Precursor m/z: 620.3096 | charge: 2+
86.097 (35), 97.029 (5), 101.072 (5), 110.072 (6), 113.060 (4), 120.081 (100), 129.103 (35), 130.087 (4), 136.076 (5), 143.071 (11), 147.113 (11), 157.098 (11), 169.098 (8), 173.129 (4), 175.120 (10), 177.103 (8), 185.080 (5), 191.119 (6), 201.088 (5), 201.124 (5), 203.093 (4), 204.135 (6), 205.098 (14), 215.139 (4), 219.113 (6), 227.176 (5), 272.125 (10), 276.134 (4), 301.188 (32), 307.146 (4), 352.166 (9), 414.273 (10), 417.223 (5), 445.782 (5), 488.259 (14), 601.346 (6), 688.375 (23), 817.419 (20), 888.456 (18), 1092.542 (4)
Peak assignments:
| m/z | ion |
|---|---|
| 175.120 | y1 |
| 417.223 | y3 |
| 488.259 | y4 |
| 601.346 | y5 |
| 688.375 | y6 |
| 817.419 | y7 |
| 888.456 | y8 |
| 1092.542 | y10 |
| 205.098 | b2 |
| 352.166 | b3 |
| 177.103 | a2 |
| 173.129 | internal-SI-CO |
| 191.119 | internal-FA-CO |
| 201.088 | internal-AE |
| 201.124 | internal-SI |
| 219.113 | internal-FA |
| 276.134 | internal-GFA |
| 86.097 | imm(L/I) |
| 101.072 | imm(Q) |
| 120.081 | imm(F) |
Proposed sequence: FGFAESIANQR
How sure: confident
Modified residues: none
Monoisotopic mass: 1238.6044 Da
Error: +0.2 ppm
Matched intensity: 62%
Bond coverage: 9 of 10
From protein: Exosome complex component RRP45 (EXOSC9, Q06265)
Order taken from the database: N9-Q10

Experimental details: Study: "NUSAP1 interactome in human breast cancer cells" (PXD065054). Taxonomy: Homo sapiens. Sample details: strain: MDA-MB-231; material: cell lysate; genotype: stable Flag-NUSAP1 expression; health: triple-negative breast cancer; treatment: MG132; dose: 10 µM; time: 6 h; extract: anti-Flag immunoprecipitation. enzyme=trypsin. Mass spectrometer Q Exactive HF, fragmentation HCD.